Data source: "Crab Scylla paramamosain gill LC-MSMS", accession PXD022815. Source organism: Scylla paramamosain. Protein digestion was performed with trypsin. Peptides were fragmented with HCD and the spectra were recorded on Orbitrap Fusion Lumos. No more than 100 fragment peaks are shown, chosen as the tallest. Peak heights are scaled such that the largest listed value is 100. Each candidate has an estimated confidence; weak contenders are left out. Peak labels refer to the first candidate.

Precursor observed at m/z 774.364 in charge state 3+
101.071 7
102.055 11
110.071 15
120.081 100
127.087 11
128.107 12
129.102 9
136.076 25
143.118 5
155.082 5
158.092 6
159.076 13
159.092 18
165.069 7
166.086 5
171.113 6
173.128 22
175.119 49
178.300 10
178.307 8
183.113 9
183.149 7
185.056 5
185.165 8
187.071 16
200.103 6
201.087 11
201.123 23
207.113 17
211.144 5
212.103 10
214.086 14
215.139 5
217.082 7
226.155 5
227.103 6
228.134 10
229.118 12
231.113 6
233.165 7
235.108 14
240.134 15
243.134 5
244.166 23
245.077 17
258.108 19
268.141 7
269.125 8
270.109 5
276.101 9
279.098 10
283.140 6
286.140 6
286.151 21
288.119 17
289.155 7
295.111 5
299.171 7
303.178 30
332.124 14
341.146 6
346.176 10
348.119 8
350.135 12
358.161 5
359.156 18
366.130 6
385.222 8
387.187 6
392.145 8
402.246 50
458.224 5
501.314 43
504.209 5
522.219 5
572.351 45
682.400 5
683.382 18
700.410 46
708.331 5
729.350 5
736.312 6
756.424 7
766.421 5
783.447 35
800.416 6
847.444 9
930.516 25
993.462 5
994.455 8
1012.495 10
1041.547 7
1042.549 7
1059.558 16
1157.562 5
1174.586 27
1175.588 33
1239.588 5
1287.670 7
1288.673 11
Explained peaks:
- imm(Q), 101.071
- imm(E), 102.055
- imm(F), 120.081
- imm(Y), 136.076
- int AV-CO, 143.118
- y1-NH3, 158.092
- int TG, 159.076
- int AV, 171.113
- a2, 173.128
- y1, 175.119
- b2-H2O, 183.113
- int GE, 187.071
- int QA, 200.103
- int EA, 201.087
- b2, 201.123
- int AY-CO, 207.113
- int DE-CO, 217.082
- int VQ, 228.134
- int ID, 229.118
- int AY, 235.108
- b3-H2O, 240.134
- int DE, 245.077
- int GEA, 258.108
- int TGE-H2O, 270.109
- int M[+15.9949]Q, 276.101
- int YD, 279.098
- y2-NH3, 286.151
- int TGE, 288.119
- int FM[+15.9949], 295.111
- int QAV, 299.171
- y2, 303.178
- int YDS-H2O, 348.119
- int AYD, 350.135
- int IDE, 358.161
- int TGEA, 359.156
- int YDS, 366.130
- y3-NH3, 385.222
- b4, 387.187
- int DEF, 392.145
- y3, 402.246
- b5, 458.224
- y4, 501.314
- y5, 572.351
- y6-NH3, 683.382
- y6, 700.410
- b7, 736.312
- y7-CH4SO, 783.447
- y7, 847.444
- y8-CH4SO, 930.516
- y9-CH4SO, 1059.558
- y10-CH4SO, 1174.586
- y10-CH4SO isotope, 1175.588
- y11-CH4SO, 1287.670
Plausible peptides:
1. VTGEAYDSFIDEFM[+15.9949]QAVVQR | 99%
Monoisotopic mass: 2320.0682 Da
Cleavages seen: 11 of 19
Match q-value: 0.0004
Protein's organism: Scylla paramamosain
Observed mass: 2320.070 Da